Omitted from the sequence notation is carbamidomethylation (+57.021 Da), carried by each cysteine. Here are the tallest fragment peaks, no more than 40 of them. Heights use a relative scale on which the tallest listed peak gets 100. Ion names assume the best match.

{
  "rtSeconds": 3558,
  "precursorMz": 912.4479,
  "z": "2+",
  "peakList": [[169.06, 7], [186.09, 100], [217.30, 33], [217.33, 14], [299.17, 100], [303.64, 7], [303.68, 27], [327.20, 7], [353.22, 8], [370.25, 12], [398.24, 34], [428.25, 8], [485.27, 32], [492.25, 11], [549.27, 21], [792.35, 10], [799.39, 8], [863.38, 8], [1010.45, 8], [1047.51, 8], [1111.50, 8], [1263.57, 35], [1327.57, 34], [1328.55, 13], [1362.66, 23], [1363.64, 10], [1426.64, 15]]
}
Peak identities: y4+ at 492.25, y5+ +G at 549.27, y7+ +NE at 792.35, y8+ +A at 863.38, y9+ +F at 1010.45, y10+ +T at 1111.50, y12+ +SE at 1327.57, y13+ +V at 1426.64, b2+ +AN at 186.09, b3+ +L at 299.17, b4+ +V at 398.24, y4-CH4SO+ at 428.25, y5-CH4SO+ at 485.27, y8-CH4SO+ at 799.39, y10-CH4SO+ at 1047.51, y12-CH4SO+ at 1263.57, b2-NH3+ at 169.06
Top candidate: ANLVVSETFANEGPTM[+15.9949]K, very high, 99%
Mods: oxidation on M16; Formula: C78H126N20O28S; Precursor error: +2.3 ppm; Explained intensity: 74%; Backbone bonds with an ion: 10 of 16; Observed mass: 1822.881 Da; Stretches of unproven order: A1-N2, S6-E7, N11-E12, P14-K17

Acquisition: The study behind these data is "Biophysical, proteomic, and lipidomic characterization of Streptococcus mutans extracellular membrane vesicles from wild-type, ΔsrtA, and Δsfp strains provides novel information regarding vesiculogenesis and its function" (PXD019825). The sample was prepared from Streptococcus mutans serotype C. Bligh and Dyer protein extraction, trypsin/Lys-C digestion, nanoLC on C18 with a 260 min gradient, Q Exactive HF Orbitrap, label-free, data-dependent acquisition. The sample: material: cytoplasmic membrane; medium: Terleckyj defined medium; genotype: wild type. Digested with trypsin. The mass spectrometer was Q Exactive HF.